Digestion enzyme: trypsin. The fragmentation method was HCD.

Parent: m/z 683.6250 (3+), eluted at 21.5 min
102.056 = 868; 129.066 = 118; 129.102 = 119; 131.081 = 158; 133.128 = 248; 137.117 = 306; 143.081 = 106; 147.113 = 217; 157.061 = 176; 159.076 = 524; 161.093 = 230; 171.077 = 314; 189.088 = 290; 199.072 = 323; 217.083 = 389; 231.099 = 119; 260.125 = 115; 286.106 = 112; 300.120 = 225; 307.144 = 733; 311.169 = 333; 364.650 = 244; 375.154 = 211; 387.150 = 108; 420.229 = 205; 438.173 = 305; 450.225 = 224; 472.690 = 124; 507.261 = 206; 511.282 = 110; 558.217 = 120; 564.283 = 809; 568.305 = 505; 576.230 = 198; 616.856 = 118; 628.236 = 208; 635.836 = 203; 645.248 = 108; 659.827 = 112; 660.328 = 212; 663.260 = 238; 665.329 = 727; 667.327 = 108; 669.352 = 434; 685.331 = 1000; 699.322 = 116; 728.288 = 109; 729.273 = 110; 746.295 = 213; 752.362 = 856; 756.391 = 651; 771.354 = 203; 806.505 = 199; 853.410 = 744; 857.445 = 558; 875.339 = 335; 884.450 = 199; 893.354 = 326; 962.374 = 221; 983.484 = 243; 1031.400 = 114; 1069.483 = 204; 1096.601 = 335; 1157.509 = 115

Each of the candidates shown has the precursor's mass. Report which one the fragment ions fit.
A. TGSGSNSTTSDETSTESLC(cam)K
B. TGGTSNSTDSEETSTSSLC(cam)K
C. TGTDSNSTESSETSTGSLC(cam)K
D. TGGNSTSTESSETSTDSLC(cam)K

Answer: C, TGTDSNSTESSETSTGSLC(cam)K.

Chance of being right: 99%
Fragment matches: imm(E) 102.056, y7 752.362, y5 564.283, y8 853.410, y2 307.144, y6 665.329, b2 159.076, b9-H2O 875.339, b9 893.354, b7 663.260, b10-H2O 962.374, y1 147.113, b8-H2O 746.295, b4 375.154, y4 507.261, y3 420.229, y10 1069.483, b6 576.230, a2 131.081, b6-H2O 558.217, y1-H2O 129.102, b3 260.125, b7-H2O 645.248